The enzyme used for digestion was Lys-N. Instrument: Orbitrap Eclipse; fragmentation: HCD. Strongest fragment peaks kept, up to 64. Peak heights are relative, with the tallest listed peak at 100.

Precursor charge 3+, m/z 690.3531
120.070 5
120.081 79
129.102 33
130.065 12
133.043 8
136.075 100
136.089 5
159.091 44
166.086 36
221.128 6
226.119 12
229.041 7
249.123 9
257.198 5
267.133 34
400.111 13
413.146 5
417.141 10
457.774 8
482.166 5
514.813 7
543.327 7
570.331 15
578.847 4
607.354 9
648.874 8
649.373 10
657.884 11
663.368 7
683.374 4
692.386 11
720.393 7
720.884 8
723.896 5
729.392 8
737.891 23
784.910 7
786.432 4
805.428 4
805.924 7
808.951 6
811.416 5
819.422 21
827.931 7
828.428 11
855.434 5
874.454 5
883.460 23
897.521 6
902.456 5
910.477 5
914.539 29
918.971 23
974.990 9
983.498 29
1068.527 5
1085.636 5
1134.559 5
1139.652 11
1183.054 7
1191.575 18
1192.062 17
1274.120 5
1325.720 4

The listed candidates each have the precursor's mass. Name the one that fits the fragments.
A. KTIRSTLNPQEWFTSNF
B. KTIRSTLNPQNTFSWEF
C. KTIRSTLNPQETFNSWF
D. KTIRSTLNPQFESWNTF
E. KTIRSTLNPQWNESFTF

Which one? E, KTIRSTLNPQWNESFTF.

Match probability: 99%
Annotation: [(120.081, "imm F"), (159.091, "imm W"), (166.086, "y1"), (249.123, "y2-H2O"), (267.133, "y2"), (457.774, "b8++"), (570.331, "b10++"), (663.368, "b11++"), (720.393, "b12++"), (784.910, "b13++"), (819.422, "b14-H2O++"), (828.428, "b14++"), (897.521, "b8-NH3"), (914.539, "b8"), (1139.652, "b10"), (1325.720, "b11")]